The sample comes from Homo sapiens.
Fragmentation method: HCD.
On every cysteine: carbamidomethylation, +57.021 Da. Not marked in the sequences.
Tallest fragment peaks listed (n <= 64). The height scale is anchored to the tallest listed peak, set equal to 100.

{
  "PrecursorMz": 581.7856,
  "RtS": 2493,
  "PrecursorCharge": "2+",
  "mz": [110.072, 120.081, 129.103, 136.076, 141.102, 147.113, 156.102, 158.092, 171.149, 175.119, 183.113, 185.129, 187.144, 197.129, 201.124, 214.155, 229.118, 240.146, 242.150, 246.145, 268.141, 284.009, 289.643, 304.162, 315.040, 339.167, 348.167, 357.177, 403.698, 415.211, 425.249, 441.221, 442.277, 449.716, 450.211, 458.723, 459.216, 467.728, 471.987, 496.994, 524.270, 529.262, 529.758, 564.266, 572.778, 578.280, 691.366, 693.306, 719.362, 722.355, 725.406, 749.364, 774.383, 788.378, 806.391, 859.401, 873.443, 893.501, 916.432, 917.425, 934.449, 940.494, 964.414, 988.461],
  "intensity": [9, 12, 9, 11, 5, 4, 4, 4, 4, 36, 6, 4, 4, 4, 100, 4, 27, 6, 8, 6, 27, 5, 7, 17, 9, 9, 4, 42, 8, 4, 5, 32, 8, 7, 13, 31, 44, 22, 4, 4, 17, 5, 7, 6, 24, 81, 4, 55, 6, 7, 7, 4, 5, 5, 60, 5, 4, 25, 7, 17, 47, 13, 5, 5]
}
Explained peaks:
mz,ion
175.119,y1 +R
304.162,y2 +E
441.221,y3 +H
578.280,y4 +H
289.643,y4(2+)
693.306,y5 +D
806.391,y6 +L
403.698,y6(2+)
934.449,y7 +Q
467.728,y7(2+)
524.270,y8(2+) +I
229.118,b2 +DI
357.177,b3 +Q
859.401,b7
158.092,y1-NH3
788.378,y6-H2O
916.432,y7-H2O
917.425,y7-NH3
458.723,y7-H2O(2+)
459.216,y7-NH3(2+)
339.167,b3-H2O
201.124,a2
572.778,parent-H2O(2+)
214.155,IQ-CO internal
242.150,IQ internal
110.072,Imm-H
Sequence: DIQLDHHER - confident
Molecular formula: C48H75N17O17 | Monoisotopic mass: 1161.5527 Da | Mass error: +3.4 ppm | Intensity explained: 72% | Backbone bonds with an ion: 8 of 8 | Organism: Homo sapiens